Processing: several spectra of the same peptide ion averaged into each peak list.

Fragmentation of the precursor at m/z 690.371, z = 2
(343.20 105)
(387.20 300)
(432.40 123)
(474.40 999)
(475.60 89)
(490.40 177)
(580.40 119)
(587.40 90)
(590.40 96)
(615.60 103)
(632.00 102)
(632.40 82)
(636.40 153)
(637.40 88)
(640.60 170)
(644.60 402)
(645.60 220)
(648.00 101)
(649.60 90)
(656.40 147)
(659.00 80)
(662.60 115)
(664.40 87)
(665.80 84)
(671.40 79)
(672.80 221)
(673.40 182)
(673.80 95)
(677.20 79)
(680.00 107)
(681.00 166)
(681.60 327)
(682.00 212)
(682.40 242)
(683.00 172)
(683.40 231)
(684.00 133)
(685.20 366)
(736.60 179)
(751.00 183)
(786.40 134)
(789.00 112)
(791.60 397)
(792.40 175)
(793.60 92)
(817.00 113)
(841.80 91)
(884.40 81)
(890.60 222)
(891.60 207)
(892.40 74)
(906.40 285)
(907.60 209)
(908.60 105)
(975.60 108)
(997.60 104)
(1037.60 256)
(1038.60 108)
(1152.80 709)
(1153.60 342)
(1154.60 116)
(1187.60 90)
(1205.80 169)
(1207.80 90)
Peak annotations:
| m/z | ion |
|---|---|
| 343.20 | b3 |
| 387.20 | y3 |
| 474.40 | y4 |
| 490.40 | b4 |
| 587.40 | y5 |
| 644.60 | y6 |
| 645.60 | y6 iso1 |
| 681.60 | prec-18(2+) |
| 736.60 | b6 |
| 791.60 | y7 |
| 792.40 | y7 iso1 |
| 890.60 | y8 |
| 906.40 | b8 |
| 907.60 | b8 iso1 |
| 975.60 | b9-18 |
| 1037.60 | y9 |
| 1038.60 | y9 iso1 |
| 1152.80 | y10 |
| 1205.80 | b11 |
Peptide: VQDFVM(ox)GLSLVR
Match probability: 0.99
Mods: oxidation on M6
Calculated monoisotopic mass: 1378.7279 Da
Explained intensity: 47%
Cleavages seen: 9 of 11
Residues whose order the peaks leave open: V1-Q2, L10-V11

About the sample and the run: The biological source of the sample is Danio rerio. Peptide fragmentation: CID. MS2 resolution: low (0.5 m/z tolerance).